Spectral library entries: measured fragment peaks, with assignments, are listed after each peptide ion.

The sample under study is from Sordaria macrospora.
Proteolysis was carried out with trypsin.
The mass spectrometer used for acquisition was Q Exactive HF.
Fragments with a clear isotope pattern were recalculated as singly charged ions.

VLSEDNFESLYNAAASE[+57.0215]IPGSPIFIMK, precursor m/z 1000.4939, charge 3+
213.160[38] b_2
242.114[32] internal PGS
246.109[18] internal SE[+57.0215]-CO
274.104[57] internal SE[+57.0215]
278.115[45] internal YN
278.155[48] y_2
327.130[40]
358.213[51] internal PIF
452.252[44] internal PGSPI
471.299[32] internal PIFI
538.307[72] y_4
571.326[20]
581.310[30]
599.322[90] internal PGSPIF
684.412[21]
694.399[24]
712.406[89]
748.446[102] y_6
788.349[25] b_7-NH3
805.372[31] b_7
835.494[31]
843.448[43]
892.502[58] y_8
934.412[34] b_8
971.553[29]
989.552[999] y_9
1021.455[23] b_9
1102.637[128] y_10
1116.522[43] b_10-H2O
1134.533[63] b_10
1270.527[54]
1288.704[21] y_11
1297.603[33] b_11
1375.734[52] y_12
1411.640[57] b_12
1446.765[26] y_13
1465.655[40] b_13-NH3
1482.681[206] b_13
1553.720[22] b_14
2000.952[82]
ID confidence: fairly high